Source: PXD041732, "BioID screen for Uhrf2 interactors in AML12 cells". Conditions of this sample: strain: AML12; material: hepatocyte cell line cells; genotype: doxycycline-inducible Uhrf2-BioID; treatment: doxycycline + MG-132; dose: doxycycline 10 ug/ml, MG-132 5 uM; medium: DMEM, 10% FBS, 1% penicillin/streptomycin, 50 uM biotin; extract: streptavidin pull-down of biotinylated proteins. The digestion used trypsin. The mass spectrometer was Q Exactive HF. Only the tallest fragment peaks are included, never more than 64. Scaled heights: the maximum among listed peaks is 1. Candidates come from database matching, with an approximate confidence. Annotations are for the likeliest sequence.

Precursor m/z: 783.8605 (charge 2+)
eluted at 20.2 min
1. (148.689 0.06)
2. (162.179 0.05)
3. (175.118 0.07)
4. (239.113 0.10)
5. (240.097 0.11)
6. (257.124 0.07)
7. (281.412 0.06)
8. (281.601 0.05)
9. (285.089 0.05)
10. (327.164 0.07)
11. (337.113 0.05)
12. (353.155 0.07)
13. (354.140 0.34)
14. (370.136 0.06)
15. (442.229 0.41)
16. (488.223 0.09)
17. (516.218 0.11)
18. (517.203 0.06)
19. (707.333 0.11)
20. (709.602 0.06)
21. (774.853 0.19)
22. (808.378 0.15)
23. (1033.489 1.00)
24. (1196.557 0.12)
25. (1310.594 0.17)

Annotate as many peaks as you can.
175.118 = y1 +R, 707.333 = y6, 808.378 = y7 +T, 1033.489 = y9 +PQ, 1196.557 = y10 +Y, 1310.594 = y11 +N, 257.124 = b2 +QQ, 239.113 = b2-H2O, 240.097 = b2-NH3, 353.155 = b3-H2O, 354.140 = b3-NH3, 516.218 = b4-H2O, 517.203 = b4-NH3, 774.853 = precursor-H2O^2, 327.164 = PQT internal

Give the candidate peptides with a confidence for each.
QQNYPQTSQETSR (prob. 99%)

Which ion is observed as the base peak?
mz=1033.489; ion=y9; description=the last 9 residues (PQTSQETSR), charge 1+

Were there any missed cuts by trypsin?
No missed cleavages.

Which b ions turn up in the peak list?
b2.